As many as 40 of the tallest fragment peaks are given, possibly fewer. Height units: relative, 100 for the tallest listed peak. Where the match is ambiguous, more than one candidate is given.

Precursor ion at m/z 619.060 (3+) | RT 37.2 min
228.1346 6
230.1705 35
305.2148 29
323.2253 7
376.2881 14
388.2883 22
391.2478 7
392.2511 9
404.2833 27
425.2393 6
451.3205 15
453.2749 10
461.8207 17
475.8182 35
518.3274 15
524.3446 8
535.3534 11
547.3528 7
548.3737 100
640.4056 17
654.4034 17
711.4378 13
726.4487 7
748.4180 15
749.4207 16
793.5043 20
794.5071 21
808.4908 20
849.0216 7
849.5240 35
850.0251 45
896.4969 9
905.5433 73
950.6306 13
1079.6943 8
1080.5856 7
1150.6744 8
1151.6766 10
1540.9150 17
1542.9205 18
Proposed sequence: (+304.21)-VNK(+304.21)PPYPK(+304.21)
P(correct): 99%
Modifications: a TMTpro tag on the N-terminus, a TMTpro tag on K3 and a TMTpro tag on K8
Elemental formula: C69[13C]21H146N14[15N]6O20
Matched intensity: 52%
Bonds covered: 7 of 7
Neutral mass: 1854.158 Da
Annotation: y1 (451.3205) | y2 (548.3737) | y3 (711.4378) | y4 (808.4908) | y5 (905.5433) | y5²⁺ (453.2749) | y7²⁺ (726.4487) | b1 (404.2833) | b2 (518.3274) | b3 (950.6306) | b3²⁺ (475.8182) | b4²⁺ (524.3446) | b6²⁺ (654.4034) | a1 (376.2881) | NK(+304.21) internal (547.3528) | whole tag (305.2148)

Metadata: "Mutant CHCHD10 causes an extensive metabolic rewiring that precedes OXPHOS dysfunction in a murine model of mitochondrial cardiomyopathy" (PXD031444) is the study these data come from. Organism(s): Mus musculus. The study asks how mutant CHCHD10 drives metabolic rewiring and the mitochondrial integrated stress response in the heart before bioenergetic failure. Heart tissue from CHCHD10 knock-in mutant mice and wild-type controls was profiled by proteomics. Conditions of this sample: material: heart. Enzyme used for proteolysis: trypsin. The fragmentation method was HCD, and the measurements were made on Orbitrap Fusion Lumos.